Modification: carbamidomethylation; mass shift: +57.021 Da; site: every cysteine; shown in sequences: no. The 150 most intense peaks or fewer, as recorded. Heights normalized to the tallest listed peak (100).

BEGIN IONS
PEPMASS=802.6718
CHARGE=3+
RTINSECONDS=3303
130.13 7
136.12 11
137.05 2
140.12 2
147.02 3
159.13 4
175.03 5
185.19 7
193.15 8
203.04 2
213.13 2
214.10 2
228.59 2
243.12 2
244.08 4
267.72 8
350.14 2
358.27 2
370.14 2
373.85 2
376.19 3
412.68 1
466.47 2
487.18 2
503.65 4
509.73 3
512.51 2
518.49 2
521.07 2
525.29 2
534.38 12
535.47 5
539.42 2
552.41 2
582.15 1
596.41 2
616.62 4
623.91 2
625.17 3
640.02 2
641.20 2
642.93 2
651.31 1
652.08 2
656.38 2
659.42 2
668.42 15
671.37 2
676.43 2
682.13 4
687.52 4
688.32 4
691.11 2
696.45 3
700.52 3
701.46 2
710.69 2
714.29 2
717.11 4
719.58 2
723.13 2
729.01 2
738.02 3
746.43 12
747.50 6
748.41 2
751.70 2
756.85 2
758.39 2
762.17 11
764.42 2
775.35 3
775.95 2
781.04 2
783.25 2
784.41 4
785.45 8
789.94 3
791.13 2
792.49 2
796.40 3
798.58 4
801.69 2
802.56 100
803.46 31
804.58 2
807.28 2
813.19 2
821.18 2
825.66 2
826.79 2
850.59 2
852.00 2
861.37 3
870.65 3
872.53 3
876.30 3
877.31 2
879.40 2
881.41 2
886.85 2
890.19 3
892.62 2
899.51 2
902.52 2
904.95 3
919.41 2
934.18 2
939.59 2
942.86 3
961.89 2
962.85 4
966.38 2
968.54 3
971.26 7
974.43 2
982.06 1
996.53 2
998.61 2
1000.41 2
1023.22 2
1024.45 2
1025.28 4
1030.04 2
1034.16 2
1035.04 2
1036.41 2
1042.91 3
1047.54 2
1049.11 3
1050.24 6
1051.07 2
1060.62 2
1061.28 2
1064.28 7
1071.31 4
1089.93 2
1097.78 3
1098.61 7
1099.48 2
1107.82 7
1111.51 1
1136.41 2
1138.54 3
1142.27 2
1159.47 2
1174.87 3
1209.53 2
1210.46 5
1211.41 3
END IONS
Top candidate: GRHGSGSGQSSSYSPYGSGSGWSSS (confidence 99%)
Chemical formula: C98H140N32O40
Monoisotopic mass: 2404.9905 Da
Precursor error: +1.3 ppm
Share of listed intensity explained: 17%
Bonds covered: 9 of 24
Cleavage: one end was not made by the enzyme
Explained peaks:
136.12: Imm-Y
159.13: Imm-W
193.15: y2
534.38: b12-H2O++ or b6-H2O
552.41: b6
668.42: b14++
696.45: b8
717.11: b15++
798.58: b16++
870.65: b18++
971.26: b21++
974.43: y10
1064.28: b22++
1071.31: y11
1098.61: b23-H2O++
1107.82: b23++

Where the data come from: The sample material stems from Homo sapiens. Recorded for this sample: material: neuron-derived exosomes from blood plasma; extract: L1CAM immunocapture, S-trap tryptic digest. Proteolytic enzyme: trypsin. The peptide ions were fragmented by HCD; the mass spectrometer was Orbitrap Fusion. Fragment masses are of low resolution, good to about 0.5 m/z.